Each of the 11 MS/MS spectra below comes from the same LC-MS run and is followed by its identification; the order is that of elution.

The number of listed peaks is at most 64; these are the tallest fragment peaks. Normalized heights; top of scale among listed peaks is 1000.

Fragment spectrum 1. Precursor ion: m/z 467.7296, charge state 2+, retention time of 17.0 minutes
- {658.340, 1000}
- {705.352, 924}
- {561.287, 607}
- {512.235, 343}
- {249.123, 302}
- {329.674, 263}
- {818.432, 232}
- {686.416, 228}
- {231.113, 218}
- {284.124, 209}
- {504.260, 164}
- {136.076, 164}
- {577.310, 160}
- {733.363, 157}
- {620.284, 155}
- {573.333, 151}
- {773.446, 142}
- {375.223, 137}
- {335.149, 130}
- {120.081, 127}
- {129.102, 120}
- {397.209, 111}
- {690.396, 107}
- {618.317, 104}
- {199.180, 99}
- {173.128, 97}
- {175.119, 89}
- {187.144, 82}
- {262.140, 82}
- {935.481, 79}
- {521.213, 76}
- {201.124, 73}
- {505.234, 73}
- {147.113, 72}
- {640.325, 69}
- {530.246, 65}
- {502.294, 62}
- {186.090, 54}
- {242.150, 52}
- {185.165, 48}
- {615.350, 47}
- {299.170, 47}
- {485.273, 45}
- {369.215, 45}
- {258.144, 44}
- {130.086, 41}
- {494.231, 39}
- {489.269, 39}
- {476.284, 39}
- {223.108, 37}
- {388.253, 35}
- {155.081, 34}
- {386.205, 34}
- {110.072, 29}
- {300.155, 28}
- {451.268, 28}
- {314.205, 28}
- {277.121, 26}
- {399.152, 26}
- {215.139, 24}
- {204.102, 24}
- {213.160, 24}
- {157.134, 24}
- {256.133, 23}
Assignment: EFPGELDK, 99%
Theoretical neutral mass: 933.4444 Da
Intensity explained: 43%
Interpreted peaks:
ion	m/z
y6	658.340
y5	561.287
int. PGELD	512.235
a2	249.123
y6^2+	329.674
int. PGE	284.124
y3	375.223
imm F	120.081
y1-H2O	129.102
int. PGEL	397.209
y2	262.140
y1	147.113
y6-H2O	640.325
y1-NH3	130.086
int. GEL	300.155
b2	277.121
Probable co-eluting peptide: SLLVADC(+57.02)R, charge 2, m/z 467.24; its peaks: y1 175.119, b2 201.124, b3 314.205, y2 335.149, y4 521.213, y5 620.284, y6 733.363

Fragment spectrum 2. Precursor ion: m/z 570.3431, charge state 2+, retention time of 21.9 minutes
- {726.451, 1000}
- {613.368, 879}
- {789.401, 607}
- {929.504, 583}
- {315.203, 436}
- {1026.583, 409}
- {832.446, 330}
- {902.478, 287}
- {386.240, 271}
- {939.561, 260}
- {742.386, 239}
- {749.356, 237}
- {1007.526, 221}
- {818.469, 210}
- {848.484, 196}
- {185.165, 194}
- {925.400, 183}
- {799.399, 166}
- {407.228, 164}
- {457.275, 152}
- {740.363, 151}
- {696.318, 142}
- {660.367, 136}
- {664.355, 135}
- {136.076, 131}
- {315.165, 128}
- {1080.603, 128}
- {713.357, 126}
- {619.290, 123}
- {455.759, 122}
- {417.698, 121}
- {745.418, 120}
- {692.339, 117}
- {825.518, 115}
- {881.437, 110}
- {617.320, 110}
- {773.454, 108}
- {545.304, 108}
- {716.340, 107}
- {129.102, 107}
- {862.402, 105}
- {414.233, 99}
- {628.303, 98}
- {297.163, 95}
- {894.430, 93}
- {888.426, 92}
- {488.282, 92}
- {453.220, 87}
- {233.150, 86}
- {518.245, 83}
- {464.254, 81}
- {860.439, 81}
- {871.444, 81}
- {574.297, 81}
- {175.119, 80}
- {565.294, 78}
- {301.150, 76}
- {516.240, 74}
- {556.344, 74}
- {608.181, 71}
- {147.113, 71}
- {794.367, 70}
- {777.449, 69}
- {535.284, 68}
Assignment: ISNVLGVAAPAK, 99%
Theoretical neutral mass: 1138.6710 Da
Intensity explained: 36%
Interpreted peaks:
ion	m/z
y8	726.451
y7	613.368
y3	315.203
y11	1026.583
y4	386.240
y10	939.561
y5	457.275
b3	315.165
y9	825.518
y1-H2O	129.102
b4	414.233
int. SNV	301.150
y6	556.344
y1	147.113

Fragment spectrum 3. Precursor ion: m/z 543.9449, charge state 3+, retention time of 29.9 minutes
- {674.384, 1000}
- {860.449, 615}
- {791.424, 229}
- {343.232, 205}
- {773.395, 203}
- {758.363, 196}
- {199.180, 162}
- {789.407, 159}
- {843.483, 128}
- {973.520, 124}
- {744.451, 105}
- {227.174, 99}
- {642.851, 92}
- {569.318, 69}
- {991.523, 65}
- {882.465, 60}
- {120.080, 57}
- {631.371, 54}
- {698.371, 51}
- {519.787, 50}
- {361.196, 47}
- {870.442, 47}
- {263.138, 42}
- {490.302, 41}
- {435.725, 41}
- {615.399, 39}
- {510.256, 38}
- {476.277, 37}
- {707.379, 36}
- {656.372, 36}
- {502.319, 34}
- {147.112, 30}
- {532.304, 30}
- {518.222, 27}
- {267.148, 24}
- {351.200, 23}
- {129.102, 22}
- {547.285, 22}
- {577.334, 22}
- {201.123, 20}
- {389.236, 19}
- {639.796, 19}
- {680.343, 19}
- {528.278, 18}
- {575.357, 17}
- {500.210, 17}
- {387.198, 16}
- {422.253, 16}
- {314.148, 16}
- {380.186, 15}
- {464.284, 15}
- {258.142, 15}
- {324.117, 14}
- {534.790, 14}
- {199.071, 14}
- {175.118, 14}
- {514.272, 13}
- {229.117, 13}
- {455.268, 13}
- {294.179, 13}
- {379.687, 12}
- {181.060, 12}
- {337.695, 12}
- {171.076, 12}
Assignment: ESEFVRPGYTLGFK, 90%
Theoretical neutral mass: 1628.8199 Da
Intensity explained: 11%
Interpreted peaks:
ion	m/z
y11^2+	642.851
y10^2+	569.318
y8	882.465
imm F	120.080
y12-H2O^2+	698.371
y9^2+	519.787
y12^2+	707.379
y1	147.112
y3	351.200
y1-H2O	129.102
y4	464.284
b2-H2O	199.071
y2	294.179

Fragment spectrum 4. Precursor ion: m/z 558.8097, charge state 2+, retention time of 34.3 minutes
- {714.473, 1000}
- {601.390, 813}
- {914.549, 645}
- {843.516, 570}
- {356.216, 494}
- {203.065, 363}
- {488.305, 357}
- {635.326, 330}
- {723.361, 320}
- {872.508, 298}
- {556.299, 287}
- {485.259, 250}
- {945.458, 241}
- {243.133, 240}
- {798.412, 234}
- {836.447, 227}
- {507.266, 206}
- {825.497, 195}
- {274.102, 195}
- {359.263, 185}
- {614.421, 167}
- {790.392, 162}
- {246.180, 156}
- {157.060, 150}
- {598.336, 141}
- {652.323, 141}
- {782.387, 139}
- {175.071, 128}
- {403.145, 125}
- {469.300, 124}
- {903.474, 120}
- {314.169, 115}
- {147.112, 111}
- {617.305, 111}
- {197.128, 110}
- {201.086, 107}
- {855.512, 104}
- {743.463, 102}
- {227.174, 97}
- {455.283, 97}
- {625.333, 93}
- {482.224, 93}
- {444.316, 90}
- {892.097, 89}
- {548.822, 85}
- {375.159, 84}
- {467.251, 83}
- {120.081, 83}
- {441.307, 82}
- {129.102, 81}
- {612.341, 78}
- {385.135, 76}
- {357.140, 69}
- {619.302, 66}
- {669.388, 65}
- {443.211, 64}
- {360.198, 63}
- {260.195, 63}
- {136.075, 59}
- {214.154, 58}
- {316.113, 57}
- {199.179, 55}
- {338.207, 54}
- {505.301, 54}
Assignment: SDAEILEIVK, 99%
Theoretical neutral mass: 1115.6074 Da
Intensity explained: 57%
Interpreted peaks:
ion	m/z
y6	714.473
y5	601.390
y8	914.549
y7	843.516
int. EIL	356.216
b2	203.065
y4	488.305
int. EILE	485.259
int. EI	243.133
y7-H2O	825.497
b3	274.102
y3	359.263
y2	246.180
a2	175.071
b4	403.145
int. ILEI	469.300
int. AEI	314.169
y1	147.112
int. AE	201.086
int. IL	227.174
int. LEIV	455.283
y1-H2O	129.102
b4-H2O	385.135
int. DAE	316.113
int. IL-CO	199.179
int. EIL-H2O	338.207

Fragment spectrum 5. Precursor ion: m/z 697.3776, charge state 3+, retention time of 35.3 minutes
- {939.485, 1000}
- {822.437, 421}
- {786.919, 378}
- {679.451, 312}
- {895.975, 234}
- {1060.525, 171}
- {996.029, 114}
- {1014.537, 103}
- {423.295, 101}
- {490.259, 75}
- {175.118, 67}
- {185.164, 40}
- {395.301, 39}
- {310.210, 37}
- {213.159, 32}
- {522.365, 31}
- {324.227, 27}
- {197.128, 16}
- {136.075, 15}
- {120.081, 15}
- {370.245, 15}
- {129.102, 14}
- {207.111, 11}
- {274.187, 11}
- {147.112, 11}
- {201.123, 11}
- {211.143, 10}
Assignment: VLSFAGSLVRPGVTTDSIDR, 90%
Theoretical neutral mass: 2089.1168 Da
Intensity explained: 77%
Interpreted peaks:
ion	m/z
y18^2+	939.485
y16^2+	822.437
y15^2+	786.919
y17^2+	895.975
y10	1060.525
y19^2+	996.029
y4	490.259
y1	175.118
a2	185.164
b2	213.159
imm F	120.081
int. LS	201.123

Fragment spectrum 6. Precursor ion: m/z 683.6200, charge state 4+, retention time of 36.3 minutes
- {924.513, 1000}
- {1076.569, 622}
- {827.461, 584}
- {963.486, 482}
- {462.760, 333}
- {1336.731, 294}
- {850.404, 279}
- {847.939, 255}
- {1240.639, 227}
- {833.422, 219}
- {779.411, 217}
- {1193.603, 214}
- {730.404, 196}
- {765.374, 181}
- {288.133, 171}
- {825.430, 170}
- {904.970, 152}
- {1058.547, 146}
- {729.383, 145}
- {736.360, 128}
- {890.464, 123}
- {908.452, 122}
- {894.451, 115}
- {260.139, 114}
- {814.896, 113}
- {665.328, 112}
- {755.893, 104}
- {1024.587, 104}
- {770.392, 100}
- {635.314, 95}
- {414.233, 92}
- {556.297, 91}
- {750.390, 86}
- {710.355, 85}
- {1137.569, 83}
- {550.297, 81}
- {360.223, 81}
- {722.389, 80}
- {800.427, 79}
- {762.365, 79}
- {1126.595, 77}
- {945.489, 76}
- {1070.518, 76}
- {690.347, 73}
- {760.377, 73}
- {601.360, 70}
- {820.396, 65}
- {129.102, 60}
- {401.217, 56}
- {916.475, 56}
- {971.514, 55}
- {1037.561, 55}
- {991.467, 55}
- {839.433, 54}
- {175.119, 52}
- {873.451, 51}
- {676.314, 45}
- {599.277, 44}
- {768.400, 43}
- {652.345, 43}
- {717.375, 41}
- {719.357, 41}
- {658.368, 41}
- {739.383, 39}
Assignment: GVGPEKDHIFLHLNHLPPELLAER, 90%
Theoretical neutral mass: 2730.4606 Da
Intensity explained: 35%
Interpreted peaks:
ion	m/z
y8	924.513
y7	827.461
y8^2+	462.760
b15^2+	847.939
b14^2+	779.411
y6	730.404
b7-H2O	665.328
y7^2+	414.233
b6-H2O	550.297
b13^2+	722.389
y5	601.360
b8	820.396
a2	129.102
b15-NH3^2+	839.433
y1	175.119

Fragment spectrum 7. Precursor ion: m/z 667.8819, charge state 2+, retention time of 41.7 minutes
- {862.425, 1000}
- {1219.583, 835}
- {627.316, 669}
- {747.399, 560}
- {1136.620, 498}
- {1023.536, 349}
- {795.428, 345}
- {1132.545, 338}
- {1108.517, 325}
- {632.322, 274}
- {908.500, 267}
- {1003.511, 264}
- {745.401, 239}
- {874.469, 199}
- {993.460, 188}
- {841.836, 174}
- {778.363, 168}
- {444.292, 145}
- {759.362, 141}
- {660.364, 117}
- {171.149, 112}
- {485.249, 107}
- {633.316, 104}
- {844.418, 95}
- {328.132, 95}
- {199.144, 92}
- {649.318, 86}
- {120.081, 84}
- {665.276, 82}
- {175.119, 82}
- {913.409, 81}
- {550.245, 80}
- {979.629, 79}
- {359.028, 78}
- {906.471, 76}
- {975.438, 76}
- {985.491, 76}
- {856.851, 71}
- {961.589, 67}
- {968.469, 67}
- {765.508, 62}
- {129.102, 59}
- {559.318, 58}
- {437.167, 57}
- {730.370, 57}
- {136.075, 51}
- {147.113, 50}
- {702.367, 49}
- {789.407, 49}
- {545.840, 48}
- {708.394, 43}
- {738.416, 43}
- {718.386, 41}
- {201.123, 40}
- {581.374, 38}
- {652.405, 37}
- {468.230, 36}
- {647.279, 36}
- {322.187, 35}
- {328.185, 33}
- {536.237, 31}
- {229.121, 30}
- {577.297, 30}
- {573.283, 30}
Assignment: VVLDLGSYEIVK, 99%
Theoretical neutral mass: 1333.7493 Da
Intensity explained: 19%
Interpreted peaks:
ion	m/z
y10	1136.620
y9	1023.536
y7	795.428
y8	908.500
a2	171.149
b2	199.144
y1-H2O	129.102
imm Y	136.075
y1	147.113

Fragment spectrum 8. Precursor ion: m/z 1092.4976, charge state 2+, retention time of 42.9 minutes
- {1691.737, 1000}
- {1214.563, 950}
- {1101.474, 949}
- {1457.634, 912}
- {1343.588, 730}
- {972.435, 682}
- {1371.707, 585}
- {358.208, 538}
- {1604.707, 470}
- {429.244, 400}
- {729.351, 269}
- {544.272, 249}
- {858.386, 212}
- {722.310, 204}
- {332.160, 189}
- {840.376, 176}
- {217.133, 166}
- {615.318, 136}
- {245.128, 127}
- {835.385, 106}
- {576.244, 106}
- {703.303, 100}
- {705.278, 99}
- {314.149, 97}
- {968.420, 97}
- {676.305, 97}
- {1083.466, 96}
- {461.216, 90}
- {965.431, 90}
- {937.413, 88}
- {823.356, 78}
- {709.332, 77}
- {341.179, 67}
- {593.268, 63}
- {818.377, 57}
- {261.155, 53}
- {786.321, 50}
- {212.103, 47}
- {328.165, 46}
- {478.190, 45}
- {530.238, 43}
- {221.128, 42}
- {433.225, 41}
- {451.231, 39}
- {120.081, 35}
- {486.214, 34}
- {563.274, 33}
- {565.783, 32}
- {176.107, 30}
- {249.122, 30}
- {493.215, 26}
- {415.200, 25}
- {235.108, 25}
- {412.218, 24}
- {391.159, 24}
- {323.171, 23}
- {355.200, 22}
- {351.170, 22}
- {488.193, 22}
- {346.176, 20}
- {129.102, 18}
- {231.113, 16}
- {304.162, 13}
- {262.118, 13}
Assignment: FTPFSFNELENENADAPNK, 99%
Theoretical neutral mass: 2182.9807 Da
Intensity explained: 82%
Interpreted peaks:
ion	m/z
y15	1691.737
y11	1214.563
y10	1101.474
y13	1457.634
y12	1343.588
y9	972.435
y3	358.208
y14	1604.707
y4	429.244
y7	729.351
y5	544.272
y8	858.386
int. PFSFNE	722.310
int. PFS	332.160
y8-H2O	840.376
int. PF-CO	217.133
y6	615.318
int. PF	245.128
int. PFS-H2O	314.149
y10-H2O	1083.466
b6-H2O	709.332
y3-NH3	341.179
int. PFSFN	593.268
y2	261.155
int. PN	212.103
b3-H2O	328.165
int. SFNE	478.190
a2	221.128
imm F	120.081
int. NELE	486.214
b2	249.122
int. FS	235.108
y4-NH3	412.218
int. FNE	391.159
b3	346.176
y1-H2O	129.102
b2-H2O	231.113
int. FN	262.118

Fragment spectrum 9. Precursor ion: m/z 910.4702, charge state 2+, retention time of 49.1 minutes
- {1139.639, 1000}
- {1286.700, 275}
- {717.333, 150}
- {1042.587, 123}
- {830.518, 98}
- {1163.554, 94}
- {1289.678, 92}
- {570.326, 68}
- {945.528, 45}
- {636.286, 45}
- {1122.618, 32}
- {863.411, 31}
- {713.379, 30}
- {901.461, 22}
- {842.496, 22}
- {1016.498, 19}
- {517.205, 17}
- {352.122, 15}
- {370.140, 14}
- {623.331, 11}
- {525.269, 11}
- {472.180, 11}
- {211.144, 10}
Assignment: FSNGGAFPPDLSLITGAR, 90%
Theoretical neutral mass: 1818.9264 Da
Intensity explained: 75%
Interpreted peaks:
ion	m/z
y11	1139.639
y12	1286.700
y10	1042.587
y8	830.518
y11^2+	570.326
y9	945.528
y11-NH3	1122.618
precursor-H2O^2+	901.461
b6-NH3	517.205

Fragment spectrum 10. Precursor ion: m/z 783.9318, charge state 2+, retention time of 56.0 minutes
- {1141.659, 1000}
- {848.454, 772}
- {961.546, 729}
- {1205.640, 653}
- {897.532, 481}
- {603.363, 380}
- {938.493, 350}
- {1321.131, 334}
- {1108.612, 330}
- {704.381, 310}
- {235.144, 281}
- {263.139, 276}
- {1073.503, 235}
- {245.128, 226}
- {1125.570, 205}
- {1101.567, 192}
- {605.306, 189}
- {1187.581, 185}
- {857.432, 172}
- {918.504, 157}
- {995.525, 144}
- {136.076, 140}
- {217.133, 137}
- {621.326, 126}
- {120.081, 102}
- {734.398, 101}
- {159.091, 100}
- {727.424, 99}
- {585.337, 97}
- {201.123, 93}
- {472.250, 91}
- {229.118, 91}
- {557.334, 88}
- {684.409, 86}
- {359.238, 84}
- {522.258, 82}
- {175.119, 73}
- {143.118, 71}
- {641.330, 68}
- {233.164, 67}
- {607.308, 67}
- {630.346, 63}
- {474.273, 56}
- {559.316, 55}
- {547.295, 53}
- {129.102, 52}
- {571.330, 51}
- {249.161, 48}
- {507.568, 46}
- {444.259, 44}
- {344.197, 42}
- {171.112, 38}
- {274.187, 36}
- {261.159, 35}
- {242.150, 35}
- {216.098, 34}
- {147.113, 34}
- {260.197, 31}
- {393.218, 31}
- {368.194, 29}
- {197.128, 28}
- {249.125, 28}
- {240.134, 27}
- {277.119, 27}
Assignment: YVVPFIGGIVEM(+15.99)VK, 99%
Theoretical neutral mass: 1565.8527 Da
Intensity explained: 49%
Interpreted peaks:
ion	m/z
y11-CH4SO	1141.659
y8	848.454
y9	961.546
y11	1205.640
y10	1108.612
a2	235.144
b2	263.139
b2-H2O	245.128
imm Y	136.076
y5	621.326
imm F	120.081
y6	734.398
int. PFIGGI	585.337
y4	522.258
y1-H2O	129.102
b3-H2O	344.197
y1	147.113
y3	393.218

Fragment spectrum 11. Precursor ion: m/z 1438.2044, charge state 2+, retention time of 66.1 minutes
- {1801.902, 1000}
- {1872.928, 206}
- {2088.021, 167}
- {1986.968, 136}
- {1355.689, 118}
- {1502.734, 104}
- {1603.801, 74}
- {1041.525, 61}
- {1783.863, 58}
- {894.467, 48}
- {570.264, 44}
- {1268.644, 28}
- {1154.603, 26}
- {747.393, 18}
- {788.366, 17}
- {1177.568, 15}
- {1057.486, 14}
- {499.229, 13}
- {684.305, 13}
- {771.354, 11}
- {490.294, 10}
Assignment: SGFVNPWTNAPTTFSNLFFQELTTR, 99%
Theoretical neutral mass: 2874.3977 Da
Intensity explained: 98%
Interpreted peaks:
ion	m/z
y15	1801.902
y16	1872.928
y18	2088.021
y17	1986.968
y11	1355.689
y12	1502.734
y13	1603.801
y8	1041.525
y15-H2O	1783.863
y7	894.467
int. PWTNA	570.264
y10	1268.644
y9	1154.603
y6	747.393
b7	788.366
y20-NH3^2+	1177.568
int. NPWT	499.229
y4	490.294

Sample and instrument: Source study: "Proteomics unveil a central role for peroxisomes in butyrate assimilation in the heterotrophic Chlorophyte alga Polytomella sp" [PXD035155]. Sample: Polytomella sp. SAG 198.80. Sample details: strain: SAG 198.80; material: cells; medium: HBP medium with butyrate (1 gC/L); time: exponential growth phase. Digestion of the proteins employed trypsin. The instrument used was Q Exactive HF.